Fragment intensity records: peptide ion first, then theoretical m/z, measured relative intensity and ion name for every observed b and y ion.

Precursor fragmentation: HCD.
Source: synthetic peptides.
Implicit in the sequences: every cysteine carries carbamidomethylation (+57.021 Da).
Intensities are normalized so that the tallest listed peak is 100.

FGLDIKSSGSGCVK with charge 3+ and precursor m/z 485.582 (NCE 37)
<pre>
- 147.113 / 26 [y1]
- 205.097 / 27 [b2]
- 246.181 / 11 [y2]
- 318.181 / 2 [b3]
- 406.212 / 7 [y3]
- 433.208 / 8 [b4]
- 455.227 / 20 [y9++]
- 463.233 / 15 [y4]
- 511.769 / 7 [y10++]
- 546.292 / 2 [b5]
- 550.265 / 12 [y5]
- 569.282 / 7 [y11++]
- 605.282 / 2 [b12++]
- 607.287 / 25 [y6]
- 625.824 / 4 [y12++]
- 654.335 / 8 [y13++]
- 694.319 / 35 [y7]
- 781.351 / 100 [y8]
- 909.446 / 43 [y9]
- 1022.530 / 2 [y10]
- 1137.557 / 2 [y11]
</pre>

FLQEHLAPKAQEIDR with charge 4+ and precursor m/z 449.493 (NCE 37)
<pre>
- 175.119 / 75 [y1]
- 261.160 / 5 [b2]
- 290.146 / 15 [y2]
- 403.230 / 36 [y3]
- 420.224 / 4 [b7++]
- 426.570 / 10 [y11+++]
- 430.235 / 19 [y7++]
- 478.762 / 57 [y8++]
- 514.280 / 34 [y9++]
- 532.273 / 63 [y4]
- 570.822 / 9 [y10++]
- 639.352 / 17 [y11++]
- 660.331 / 51 [y5]
- 703.873 / 8 [y12++]
- 731.368 / 100 [y6]
- 859.463 / 24 [y7]
- 956.516 / 58 [y8]
- 1027.553 / 27 [y9]
- 1140.637 / 11 [y10]
</pre>

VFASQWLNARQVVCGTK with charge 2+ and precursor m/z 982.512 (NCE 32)
<pre>
- 147.113 / 76 [y1]
- 247.144 / 70 [b2]
- 248.160 / 25 [y2]
- 305.182 / 45 [y3]
- 318.181 / 28 [b3]
- 405.213 / 16 [b4]
- 465.213 / 100 [y4]
- 564.281 / 42 [y5]
- 651.341 / 16 [b11++]
- 716.380 / 26 [y12++]
- 823.925 / 41 [y14++]
- 859.444 / 54 [y15++]
- 932.978 / 43 [y16++]
- 1132.589 / 59 [y10]
- 1245.673 / 58 [y11]
- 1400.743 / 24 [b12]
- 1431.753 / 50 [y12]
- 1499.812 / 56 [b13]
- 1659.842 / 21 [b14]
- 1717.880 / 28 [y15]
</pre>